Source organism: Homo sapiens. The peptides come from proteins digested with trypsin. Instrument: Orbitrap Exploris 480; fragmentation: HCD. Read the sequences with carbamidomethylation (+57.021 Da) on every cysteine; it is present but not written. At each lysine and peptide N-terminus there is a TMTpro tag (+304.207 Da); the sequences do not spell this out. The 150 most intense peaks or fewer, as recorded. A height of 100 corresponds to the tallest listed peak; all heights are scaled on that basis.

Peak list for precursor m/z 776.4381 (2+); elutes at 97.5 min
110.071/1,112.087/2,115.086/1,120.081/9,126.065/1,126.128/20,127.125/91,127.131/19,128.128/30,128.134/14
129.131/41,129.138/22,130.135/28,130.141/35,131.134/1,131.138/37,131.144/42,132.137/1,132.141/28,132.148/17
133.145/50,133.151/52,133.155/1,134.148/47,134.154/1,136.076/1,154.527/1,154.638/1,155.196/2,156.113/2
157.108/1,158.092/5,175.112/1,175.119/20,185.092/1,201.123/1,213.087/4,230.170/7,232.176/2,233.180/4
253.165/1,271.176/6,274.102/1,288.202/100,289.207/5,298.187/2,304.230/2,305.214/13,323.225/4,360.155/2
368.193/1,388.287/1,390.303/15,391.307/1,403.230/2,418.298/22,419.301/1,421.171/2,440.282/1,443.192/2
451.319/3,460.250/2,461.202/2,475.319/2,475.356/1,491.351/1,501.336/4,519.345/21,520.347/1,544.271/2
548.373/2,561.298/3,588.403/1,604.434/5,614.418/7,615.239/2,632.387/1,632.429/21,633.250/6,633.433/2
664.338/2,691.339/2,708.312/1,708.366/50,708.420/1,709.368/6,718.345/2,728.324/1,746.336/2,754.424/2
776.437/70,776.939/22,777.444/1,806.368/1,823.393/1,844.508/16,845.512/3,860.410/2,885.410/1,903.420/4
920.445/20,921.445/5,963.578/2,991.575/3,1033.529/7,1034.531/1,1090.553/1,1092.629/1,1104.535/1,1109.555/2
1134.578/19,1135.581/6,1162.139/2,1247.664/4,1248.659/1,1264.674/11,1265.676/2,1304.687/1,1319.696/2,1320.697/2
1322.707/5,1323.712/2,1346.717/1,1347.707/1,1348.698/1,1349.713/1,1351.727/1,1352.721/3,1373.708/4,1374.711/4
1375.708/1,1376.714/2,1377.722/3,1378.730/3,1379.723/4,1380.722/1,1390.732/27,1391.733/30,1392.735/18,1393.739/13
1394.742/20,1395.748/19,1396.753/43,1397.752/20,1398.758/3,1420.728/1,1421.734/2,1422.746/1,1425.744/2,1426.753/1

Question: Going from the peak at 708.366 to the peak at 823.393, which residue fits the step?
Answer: Here the gap is 115.027, a match for aspartate (D) with its residue mass of 115.027.

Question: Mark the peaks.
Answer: y1 (175.12), y2 (288.20), y3 (403.23), y4 (460.25), y5 (561.30), y6 (708.37), y7 (823.39), y8 (920.45), y9 (1033.53), y10 (1134.58), b1 (418.30), b2 (519.35), b3 (632.43), b5 (844.51), b6 (991.58), b7 (1092.63), b9 (1264.67), y1-H2O (157.11), y1-NH3 (158.09), y2-NH3 (271.18), y5-NH3 (544.27), y6-NH3 (691.34), y7-NH3 (806.37), y8-NH3 (903.42), b2-H2O (501.34), b3-H2O (614.42), a1 (390.30), a2 (491.35), a3 (604.43), a6 (963.58), precursor²⁺ (776.44), internal-PD-CO (185.09), internal-PD (213.09), internal-TGD (274.10), internal-PDF (360.16), internal-DFTG (421.17), internal-PDFT (461.20), internal-PDFTGD (633.25), immonium R-NH3 (112.09), immonium F (120.08), whole tag (305.21), tag reporter (126.13), tag reporter (127.13), tag reporter (127.13), tag reporter (128.13), tag reporter (128.13), tag reporter (129.13), tag reporter (129.14), tag reporter (130.14), tag reporter (130.14), tag reporter (131.13), tag reporter (131.14), tag reporter (131.14), tag reporter (132.14), tag reporter (132.14), tag reporter (132.15), tag reporter (133.15), tag reporter (133.15), tag reporter (133.16), tag reporter (134.15), tag reporter (134.15), y2 isotope (289.21), a1 isotope (391.31), b1 isotope (419.30), b2 isotope (520.35), b3 isotope (633.43), y6 isotope (709.37), precursor²⁺ isotope (776.94), precursor²⁺ 2nd isotope (777.44), b5 isotope (845.51), y8 isotope (921.45), y9 isotope (1034.53), y10 isotope (1135.58), b9 isotope (1265.68)

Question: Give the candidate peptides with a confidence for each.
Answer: ITLPDFTGDLR
Confidence in the match: 99%

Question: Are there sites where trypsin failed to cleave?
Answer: No.